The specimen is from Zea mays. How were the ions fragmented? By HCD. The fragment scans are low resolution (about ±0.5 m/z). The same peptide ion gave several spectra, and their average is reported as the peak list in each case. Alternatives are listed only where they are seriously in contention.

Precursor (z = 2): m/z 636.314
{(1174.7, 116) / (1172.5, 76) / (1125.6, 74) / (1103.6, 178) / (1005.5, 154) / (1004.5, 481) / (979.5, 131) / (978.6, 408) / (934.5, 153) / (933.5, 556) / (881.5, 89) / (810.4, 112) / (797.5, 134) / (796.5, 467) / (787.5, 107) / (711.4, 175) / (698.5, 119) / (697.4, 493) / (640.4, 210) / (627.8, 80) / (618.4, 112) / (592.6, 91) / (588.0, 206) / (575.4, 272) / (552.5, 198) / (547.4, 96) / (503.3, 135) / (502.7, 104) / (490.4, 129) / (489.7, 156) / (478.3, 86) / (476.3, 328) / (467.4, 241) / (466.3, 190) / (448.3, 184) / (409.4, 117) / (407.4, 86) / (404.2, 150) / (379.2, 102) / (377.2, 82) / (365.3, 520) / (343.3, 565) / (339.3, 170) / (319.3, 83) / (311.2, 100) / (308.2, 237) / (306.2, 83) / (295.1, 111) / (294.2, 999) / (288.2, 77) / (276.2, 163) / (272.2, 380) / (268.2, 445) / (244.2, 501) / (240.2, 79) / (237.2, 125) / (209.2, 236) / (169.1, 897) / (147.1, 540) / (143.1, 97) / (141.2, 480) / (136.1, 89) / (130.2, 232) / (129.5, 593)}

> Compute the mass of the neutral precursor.
The expression (m/z − 1.00728) × 2 evaluates to 1270.613 Da.

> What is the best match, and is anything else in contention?
PAVAHVC[Carbamidomethyl]QDFK
Confidence in the match: very strong
Alternatives: nothing close

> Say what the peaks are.
* 130.2 = y1-NH3
* 141.2 = a2
* 147.1 = y1
* 169.1 = b2
* 240.2 = a3
* 268.2 = b3
* 276.2 = y2-H2O
* 288.2 = b6++
* 294.2 = y2
* 311.2 = a4
* 339.3 = b4
* 409.4 = y3
* 448.3 = a5
* 467.4 = y7++
* 476.3 = b5
* 547.4 = a6
* 552.5 = y9++
* 575.4 = b6
* 588.0 = y10++
* 697.4 = y5
* 698.5 = y5 isotope
* 796.5 = y6
* 797.5 = y6 isotope
* 933.5 = y7
* 934.5 = y7 isotope
* 978.6 = b9
* 979.5 = b9 isotope
* 1004.5 = y8
* 1005.5 = y8 isotope
* 1103.6 = y9
* 1125.6 = b10
* 1174.7 = y10

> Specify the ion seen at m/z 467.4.
m/z 467.4 is y7++: the last 7 residues (HVCQDFK), charge 2+.

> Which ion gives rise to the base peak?
The peak at m/z 294.2 comes from y2, that is, the last 2 residues (FK), charge 1+.